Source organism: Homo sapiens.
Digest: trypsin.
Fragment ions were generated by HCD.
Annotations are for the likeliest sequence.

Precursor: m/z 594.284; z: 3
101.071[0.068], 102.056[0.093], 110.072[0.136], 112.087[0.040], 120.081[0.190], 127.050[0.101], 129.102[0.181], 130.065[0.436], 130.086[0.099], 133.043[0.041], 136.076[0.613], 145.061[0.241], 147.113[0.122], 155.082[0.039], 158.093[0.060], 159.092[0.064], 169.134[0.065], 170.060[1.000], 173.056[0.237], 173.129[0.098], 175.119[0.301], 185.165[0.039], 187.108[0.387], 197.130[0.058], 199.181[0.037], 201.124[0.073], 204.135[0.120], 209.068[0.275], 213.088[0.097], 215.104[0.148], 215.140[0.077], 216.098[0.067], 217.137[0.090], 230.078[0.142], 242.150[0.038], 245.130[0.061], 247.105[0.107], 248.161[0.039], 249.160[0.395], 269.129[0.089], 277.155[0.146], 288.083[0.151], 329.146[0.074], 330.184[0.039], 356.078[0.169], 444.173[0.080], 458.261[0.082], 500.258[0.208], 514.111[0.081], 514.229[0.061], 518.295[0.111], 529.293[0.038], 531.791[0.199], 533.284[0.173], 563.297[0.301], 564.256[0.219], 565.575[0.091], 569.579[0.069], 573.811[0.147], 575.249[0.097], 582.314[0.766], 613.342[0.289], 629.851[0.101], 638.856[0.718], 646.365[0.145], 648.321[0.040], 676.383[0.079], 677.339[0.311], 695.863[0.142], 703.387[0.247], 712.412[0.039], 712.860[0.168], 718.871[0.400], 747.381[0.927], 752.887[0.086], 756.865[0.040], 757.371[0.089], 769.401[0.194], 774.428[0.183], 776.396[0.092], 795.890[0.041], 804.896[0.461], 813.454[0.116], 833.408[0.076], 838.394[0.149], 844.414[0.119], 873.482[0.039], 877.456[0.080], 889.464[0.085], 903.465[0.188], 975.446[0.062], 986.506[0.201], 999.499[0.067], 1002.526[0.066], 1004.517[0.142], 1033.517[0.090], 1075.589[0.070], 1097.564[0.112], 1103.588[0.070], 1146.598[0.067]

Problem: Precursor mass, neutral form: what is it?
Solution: M = (m/z − 1.00728) × 3 = 1779.830 Da.

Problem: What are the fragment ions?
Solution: y1 175.119; y5 563.297; y6 676.383; y9 2+ 531.791; y10 2+ 582.314; y11 2+ 638.856; y12 2+ 718.871; y13 2+ 747.381; y14 2+ 804.896; y15 2+ 833.408; b2 173.056; b3 288.083; y1-NH3 158.093; y4-NH3 2+ 245.130; y6-NH3 2+ 330.184; y10-NH3 1146.598; y11-H2O 2+ 629.851; y14-H2O 2+ 795.890; a2 145.061; int(GDG) 230.078; immonium E 102.056; immonium R-NH3 112.087; immonium C(cam) 133.043

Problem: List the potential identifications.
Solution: DGDGC[+57.0215]ITTRELGTVMR
Assignment confidence: confident

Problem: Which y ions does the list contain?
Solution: y1, y5, y6, y9, y10, y11, y12, y13, y14 and y15.

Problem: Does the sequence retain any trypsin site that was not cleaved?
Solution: Count: 1. Location: after R9.

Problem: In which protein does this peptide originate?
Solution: Calmodulin-like protein 3 (CALML3, P27482), residues 23 to 38.